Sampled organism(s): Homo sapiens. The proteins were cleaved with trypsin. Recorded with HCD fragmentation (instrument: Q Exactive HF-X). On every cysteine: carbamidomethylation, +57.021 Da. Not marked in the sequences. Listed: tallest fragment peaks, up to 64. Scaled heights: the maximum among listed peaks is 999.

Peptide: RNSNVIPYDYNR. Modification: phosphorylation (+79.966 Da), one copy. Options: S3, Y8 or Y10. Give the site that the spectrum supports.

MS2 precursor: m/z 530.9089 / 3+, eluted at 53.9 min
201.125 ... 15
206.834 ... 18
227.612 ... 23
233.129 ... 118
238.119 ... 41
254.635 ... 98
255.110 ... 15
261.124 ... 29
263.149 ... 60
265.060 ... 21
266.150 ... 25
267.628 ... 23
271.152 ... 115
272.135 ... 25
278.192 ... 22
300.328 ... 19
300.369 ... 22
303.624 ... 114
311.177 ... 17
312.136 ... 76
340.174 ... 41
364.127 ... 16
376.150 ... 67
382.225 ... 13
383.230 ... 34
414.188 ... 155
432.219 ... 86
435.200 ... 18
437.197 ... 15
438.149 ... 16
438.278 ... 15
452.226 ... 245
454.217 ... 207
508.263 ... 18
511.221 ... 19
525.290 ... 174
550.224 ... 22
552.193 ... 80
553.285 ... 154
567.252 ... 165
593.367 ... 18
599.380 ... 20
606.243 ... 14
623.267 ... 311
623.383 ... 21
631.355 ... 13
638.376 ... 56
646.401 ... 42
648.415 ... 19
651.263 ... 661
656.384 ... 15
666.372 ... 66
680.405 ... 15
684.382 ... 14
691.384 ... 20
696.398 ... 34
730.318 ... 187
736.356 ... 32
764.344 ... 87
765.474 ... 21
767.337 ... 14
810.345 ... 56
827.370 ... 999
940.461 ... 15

S3, not Y8, is consistent with b5 at 651.263, y5 at 730.318 and y6 at 827.370. The modification must be on S3, not on Y10, to fit y3 at 452.226, b5 at 651.263 and y6 at 827.370. Answer: S3 (RNS(ph)NVIPYDYNR).

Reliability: confident, 99%
Marked peaks:
452.226	y3 +YNR
567.252	y4 +D
730.318	y5 +Y
827.370	y6 +P
414.188	y6++
940.461	y7 +I
271.152	b2 +RN
438.149	b3 +S(ph)
552.193	b4 +N
651.263	b5 +V
764.344	b6 +I
272.135	y2-NH3
435.200	y3-NH3
550.224	y4-NH3
810.345	y6-NH3
340.174	b3-H3PO4
454.217	b4-H3PO4
227.612	b4-H3PO4++
553.285	b5-H3PO4
666.372	b6-H3PO4
623.267	a5
736.356	a6
233.129	int. PY-CO
261.124	int. PY
376.150	int. PYD